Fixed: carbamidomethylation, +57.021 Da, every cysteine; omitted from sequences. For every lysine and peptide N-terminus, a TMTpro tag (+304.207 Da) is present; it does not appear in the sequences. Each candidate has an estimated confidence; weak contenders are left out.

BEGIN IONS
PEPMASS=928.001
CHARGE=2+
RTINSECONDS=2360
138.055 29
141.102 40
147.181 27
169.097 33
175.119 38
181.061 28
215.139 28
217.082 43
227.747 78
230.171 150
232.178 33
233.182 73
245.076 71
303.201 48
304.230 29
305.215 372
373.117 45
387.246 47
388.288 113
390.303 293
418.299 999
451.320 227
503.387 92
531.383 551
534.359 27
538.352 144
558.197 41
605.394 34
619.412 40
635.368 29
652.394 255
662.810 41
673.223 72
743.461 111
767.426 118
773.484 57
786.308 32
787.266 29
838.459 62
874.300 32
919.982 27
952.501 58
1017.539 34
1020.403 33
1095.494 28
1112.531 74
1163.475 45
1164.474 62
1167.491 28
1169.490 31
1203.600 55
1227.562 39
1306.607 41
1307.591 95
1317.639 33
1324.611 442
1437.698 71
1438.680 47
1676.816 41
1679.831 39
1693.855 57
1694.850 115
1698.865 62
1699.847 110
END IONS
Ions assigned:
  451.320 y1
  538.352 y2
  652.394 y3
  767.426 y4
  838.459 y5
  952.501 y6
  1112.531 y7
  1227.562 y8
  1324.611 y9
  662.810 y9(2+)
  1437.698 y10
  418.299 b1
  531.383 b2
  743.461 b4
  1017.539 b6
  1203.600 b8
  1317.639 b9
  635.368 y3-NH3
  1306.607 y9-H2O
  1307.591 y9-NH3
  390.303 a1
  503.387 a2
  373.117 int(PDC)
  558.197 int(PDCNA)
  673.223 int(PDCNAD)
  305.215 cleaved tag
Match: IIPDCNADNSK - 0.99
Calculated mass: 1853.9802 Da | Backbone bonds with an ion: 10 of 10 | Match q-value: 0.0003 | Organism: Homo sapiens | Measured neutral mass: 1853.987 Da | Residues the ladder does not order: none

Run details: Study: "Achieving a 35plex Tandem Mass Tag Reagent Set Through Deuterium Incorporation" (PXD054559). Derived from Homo sapiens. Sample conditions: material: cells. Proteolytic enzyme: trypsin. Fragmentation method: HCD.